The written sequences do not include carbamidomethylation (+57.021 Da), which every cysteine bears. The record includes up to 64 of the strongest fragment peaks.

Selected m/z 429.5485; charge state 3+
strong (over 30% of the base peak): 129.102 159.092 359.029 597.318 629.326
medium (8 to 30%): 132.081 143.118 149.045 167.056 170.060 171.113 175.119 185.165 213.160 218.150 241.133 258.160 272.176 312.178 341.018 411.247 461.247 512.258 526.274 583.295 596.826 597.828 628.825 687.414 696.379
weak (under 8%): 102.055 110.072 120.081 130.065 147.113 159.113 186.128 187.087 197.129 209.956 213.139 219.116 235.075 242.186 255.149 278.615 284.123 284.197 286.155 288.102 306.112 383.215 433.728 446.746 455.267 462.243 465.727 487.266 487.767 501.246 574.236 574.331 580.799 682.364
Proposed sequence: WVASM[Oxidation]VADVHR
Conf.: 99%
PTMs: oxidation on M5 | Molecular formula: C56H87N17O16S | Precursor error: -0.1 ppm | Explained intensity: 22% | Backbone bonds with an ion: 7 of 10 | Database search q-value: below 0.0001 | Order taken from the database: W1-V2, S4-M5, V6-A7
Fragment matches: H immonium 110.072, W immonium 159.092, y1 175.119, a2 258.160, b2 286.155, int ASM[Oxidation]-H2O 288.102, int ASM[Oxidation] 306.112, y2 312.178, y3 411.247, y8-CH4SO²⁺ 433.728, y8²⁺ 465.727, y9²⁺ 501.246, y4 526.274, y6 696.379

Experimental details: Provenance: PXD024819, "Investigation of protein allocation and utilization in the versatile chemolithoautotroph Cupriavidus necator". The sample was sourced from Cupriavidus necator H16. The sample: strain: H16 (DSM 428); genome: GCA_000009285.2; material: whole cells; setting: chemostat steady state; medium: minimal medium, ammonium limitation (fructose carbon source); dilution rate: 0.20 per hour. Proteins were proteolysed with trypsin. Tandem mass spectra were obtained on Q Exactive HF by means of HCD fragmentation.